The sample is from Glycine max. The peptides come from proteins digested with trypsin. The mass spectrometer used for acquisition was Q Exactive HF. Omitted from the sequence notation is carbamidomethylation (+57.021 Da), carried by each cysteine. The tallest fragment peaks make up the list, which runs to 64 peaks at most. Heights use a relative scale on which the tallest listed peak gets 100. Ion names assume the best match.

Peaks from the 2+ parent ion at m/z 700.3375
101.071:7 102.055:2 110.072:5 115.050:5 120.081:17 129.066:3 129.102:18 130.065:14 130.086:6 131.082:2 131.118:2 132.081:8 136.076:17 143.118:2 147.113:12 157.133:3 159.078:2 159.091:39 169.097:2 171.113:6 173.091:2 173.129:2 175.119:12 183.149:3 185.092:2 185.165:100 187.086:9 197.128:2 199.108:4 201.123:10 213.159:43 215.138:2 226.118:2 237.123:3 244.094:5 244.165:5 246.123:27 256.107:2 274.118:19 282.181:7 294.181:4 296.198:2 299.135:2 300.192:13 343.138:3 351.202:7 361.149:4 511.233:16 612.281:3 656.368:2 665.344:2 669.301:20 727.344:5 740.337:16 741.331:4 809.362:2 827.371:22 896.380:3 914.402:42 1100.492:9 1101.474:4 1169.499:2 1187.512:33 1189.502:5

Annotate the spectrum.
185.165 = a2+, 213.159 = b2+, 914.402 = y9+, 159.091 = imm(W), 1187.512 = y11+, 246.123 = SW-CO internal, 827.371 = y8+, 669.301 = y6+, 274.118 = SW internal, 129.102 = y1-H2O+, 120.081 = imm(F), 740.337 = y7+, 511.233 = y4+, 300.192 = b3+, 147.113 = y1+, 201.123 = IS internal, 351.202 = y3+, 282.181 = b3-H2O+, 101.071 = AG-CO internal, 130.086 = y1-NH3+, 361.149 = SWS internal, 294.181 = y2+, 343.138 = SWS-H2O internal, 612.281 = y5+, 129.066 = AG internal, 173.129 = IS-CO internal, 256.107 = SW-H2O internal, 1169.499 = y11-H2O+, 159.078 = SA internal, 131.082 = SA-CO internal, 809.362 = y8-H2O+

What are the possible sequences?
VISWSSAGTCGFK, probability 0.99